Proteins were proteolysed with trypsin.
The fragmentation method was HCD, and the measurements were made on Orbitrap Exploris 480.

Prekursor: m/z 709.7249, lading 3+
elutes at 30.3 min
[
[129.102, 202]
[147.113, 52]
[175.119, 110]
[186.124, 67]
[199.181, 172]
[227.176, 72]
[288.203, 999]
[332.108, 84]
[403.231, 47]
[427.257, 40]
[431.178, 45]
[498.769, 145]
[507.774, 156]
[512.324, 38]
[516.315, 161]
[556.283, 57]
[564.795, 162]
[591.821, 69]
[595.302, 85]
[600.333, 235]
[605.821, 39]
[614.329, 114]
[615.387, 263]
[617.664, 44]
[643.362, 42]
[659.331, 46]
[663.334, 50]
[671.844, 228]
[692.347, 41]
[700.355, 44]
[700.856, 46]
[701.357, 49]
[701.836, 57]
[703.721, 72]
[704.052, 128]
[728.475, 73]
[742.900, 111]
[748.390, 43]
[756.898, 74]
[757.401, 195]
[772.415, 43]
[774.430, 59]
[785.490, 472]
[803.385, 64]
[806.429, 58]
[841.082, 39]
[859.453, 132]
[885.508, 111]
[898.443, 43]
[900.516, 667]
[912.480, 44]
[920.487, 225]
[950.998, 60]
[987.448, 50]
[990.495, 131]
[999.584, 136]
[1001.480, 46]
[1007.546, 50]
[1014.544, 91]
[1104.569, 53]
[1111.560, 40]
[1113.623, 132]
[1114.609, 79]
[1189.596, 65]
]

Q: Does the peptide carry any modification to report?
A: Negative.

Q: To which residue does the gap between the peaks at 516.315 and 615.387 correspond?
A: The difference is 99.072, which corresponds to valine (V), residue mass 99.068.

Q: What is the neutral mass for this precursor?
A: Subtract 1.00728 from the m/z and multiply the result by 3: 2126.153 Da.

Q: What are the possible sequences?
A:
1. ILERMNKENVDGLVIDLR [99%]

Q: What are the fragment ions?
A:
y1	175.119
a2	199.181
b2	227.176
y2	288.203
y3	403.231
b8-H2O^2	498.769
b8^2	507.774
b4	512.324
y4	516.315
b9-NH3^2	556.283
b9^2	564.795
b10-NH3^2	605.821
b10^2	614.329
y5	615.387
b5	643.362
b11-NH3^2	663.334
b11^2	671.844
b12^2	700.355
b12^2 isotope	700.856
b12^2 2nd isotope	701.357
precursor-H2O^3	703.721
precursor-NH3^3	704.052
y6	728.475
y13^2	742.900
b13-NH3^2	748.390
b13^2	756.898
b6	757.401
y7	785.490
b14^2	806.429
b7	885.508
y8	900.516
b16^2	920.487
y16^2	950.998
y9	999.584
y17^2	1007.546
b8	1014.544
b9-NH3	1111.560
y10	1113.623

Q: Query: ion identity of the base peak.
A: Assignment for m/z 288.203: y2, i.e. the last 2 residues (LR), charge 1+.

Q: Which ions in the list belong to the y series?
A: y1, y2, y3, y4, y5, y6, y7, y8, y9, y10, y13, y16 and y17.

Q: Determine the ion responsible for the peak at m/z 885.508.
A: Peak m/z 885.508 -> b7: the first 7 residues (ILERMNK), charge 1+.

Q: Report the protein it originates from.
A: Carboxyl-terminal protease (Amuc_1631, B2UM07), residues 410 to 427.